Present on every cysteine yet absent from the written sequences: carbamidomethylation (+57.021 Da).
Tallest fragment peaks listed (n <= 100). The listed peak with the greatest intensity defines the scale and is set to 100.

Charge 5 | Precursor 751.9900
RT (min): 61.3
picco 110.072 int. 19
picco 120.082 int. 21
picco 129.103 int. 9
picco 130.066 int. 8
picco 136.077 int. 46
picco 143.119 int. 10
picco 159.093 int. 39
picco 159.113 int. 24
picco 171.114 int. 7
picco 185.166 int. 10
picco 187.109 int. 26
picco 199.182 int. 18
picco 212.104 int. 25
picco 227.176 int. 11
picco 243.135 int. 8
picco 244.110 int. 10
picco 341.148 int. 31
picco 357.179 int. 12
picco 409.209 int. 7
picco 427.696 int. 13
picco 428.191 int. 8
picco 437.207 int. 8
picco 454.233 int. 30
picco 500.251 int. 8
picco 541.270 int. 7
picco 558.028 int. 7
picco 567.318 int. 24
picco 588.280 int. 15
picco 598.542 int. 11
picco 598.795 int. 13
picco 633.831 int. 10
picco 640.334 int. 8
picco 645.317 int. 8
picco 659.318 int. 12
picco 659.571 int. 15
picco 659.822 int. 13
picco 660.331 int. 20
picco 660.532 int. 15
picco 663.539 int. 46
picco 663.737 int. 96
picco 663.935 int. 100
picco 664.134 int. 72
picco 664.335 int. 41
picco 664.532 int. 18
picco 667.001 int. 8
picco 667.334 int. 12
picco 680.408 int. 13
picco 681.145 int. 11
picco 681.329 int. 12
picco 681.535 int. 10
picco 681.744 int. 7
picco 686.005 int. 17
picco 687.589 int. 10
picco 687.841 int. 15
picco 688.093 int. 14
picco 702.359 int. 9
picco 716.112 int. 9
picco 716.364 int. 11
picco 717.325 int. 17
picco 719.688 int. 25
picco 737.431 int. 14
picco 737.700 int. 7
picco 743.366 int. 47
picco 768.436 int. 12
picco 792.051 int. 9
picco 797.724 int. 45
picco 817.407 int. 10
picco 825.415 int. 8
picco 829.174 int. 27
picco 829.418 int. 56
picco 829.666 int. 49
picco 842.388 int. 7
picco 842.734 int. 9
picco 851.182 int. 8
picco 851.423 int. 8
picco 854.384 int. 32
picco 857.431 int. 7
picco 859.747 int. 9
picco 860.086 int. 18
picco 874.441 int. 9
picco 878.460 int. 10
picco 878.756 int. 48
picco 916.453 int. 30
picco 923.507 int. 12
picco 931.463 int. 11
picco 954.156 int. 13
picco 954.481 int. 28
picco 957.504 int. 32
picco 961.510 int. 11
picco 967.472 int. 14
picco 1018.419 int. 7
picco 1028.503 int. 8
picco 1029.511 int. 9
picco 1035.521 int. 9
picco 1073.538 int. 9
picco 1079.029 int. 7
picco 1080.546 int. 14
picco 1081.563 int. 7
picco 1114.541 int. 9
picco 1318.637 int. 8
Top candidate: KKVSPNELILGWYATGHDITEHSVLIHEYYSR
Est. probability: 0.90
Elemental formula: C172H259N45O50
Calculated mass: 3754.9107 Da
Precursor error: +0.8 ppm
Intensity explained: 34%
From protein: Eukaryotic translation initiation factor 3 subunit F (EIF3F, O00303)
Position in protein: 161-192
Residues the ladder does not order: V3-I9, D18-I19, T20-E21, S23-V24, Y29-R32
Peak annotations: imm H at 110.07 | b2++ at 129.10 | imm Y at 136.08 | imm W at 159.09 | int. PNE at 341.15 | int. NEL at 357.18 | y6++ at 427.70 | int. PNEL at 454.23 | int. PNELI at 567.32 | y4 at 588.28 | y10++ at 633.83 | y16+++ at 667.00 | y16+++ isotope at 667.33 | y17+++ at 686.01 | y11++ at 702.36 | y5 at 717.33 | y18+++ at 719.69 | y19+++ at 743.37 | y20+++ at 797.72 | y13++ at 817.41 | y6 at 854.38 | y21+++ at 859.75 | y21+++ isotope at 860.09 | y22+++ at 878.76 | y23+++ at 916.45 | y15++ at 931.46 | y7 at 967.47 | y17++ at 1028.50 | y18++ at 1079.03 | y8 at 1080.55 | y19++ at 1114.54

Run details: Organism(s): Homo sapiens. How were the ions fragmented? By HCD.